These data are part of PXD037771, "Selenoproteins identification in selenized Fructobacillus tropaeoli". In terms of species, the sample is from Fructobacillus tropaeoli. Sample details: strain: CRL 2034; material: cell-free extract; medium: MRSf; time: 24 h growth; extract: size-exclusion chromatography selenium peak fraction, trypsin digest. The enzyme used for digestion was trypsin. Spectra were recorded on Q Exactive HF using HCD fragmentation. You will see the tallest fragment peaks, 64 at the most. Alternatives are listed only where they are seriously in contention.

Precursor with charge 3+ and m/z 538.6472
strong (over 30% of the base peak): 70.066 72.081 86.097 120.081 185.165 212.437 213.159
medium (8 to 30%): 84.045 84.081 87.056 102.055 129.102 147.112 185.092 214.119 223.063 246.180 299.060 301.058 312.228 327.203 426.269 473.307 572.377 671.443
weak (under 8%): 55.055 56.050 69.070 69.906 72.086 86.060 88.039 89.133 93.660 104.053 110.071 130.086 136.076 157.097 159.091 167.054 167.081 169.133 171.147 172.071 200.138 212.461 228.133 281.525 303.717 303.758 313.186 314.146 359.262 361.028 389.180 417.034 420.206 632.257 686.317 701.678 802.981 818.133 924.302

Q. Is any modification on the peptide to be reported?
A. No modifications to list.

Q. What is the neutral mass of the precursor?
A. 1612.920 Da, calculated as (m/z − 1.00728) × 3.

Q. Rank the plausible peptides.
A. IVVPSFGNEVVNLVK
P(correct): 99%
Close rivals: none

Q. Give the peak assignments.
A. 72.081 imm(V), 86.097 imm(L/I), 213.159 b2, 185.165 a2, 70.066 imm(P), 120.081 imm(F), 572.377 y5, 327.203 internal VNL, 102.055 imm(E), 147.112 y1, 87.056 imm(N), 214.119 internal VN, 84.045 imm(E-18), 312.228 b3, 473.307 y4, 246.180 y2, 129.102 y1-18, 671.443 y6, 185.092 internal PS, 426.269 internal VVNL, 84.081 imm(K-17), 313.186 internal VVN, 130.086 y1-17, 389.180 internal PSFG, 359.262 y3, 167.081 internal PS-18, 157.097 internal PS-28, 228.133 internal NL, 200.138 internal NL-28, 172.071 internal GN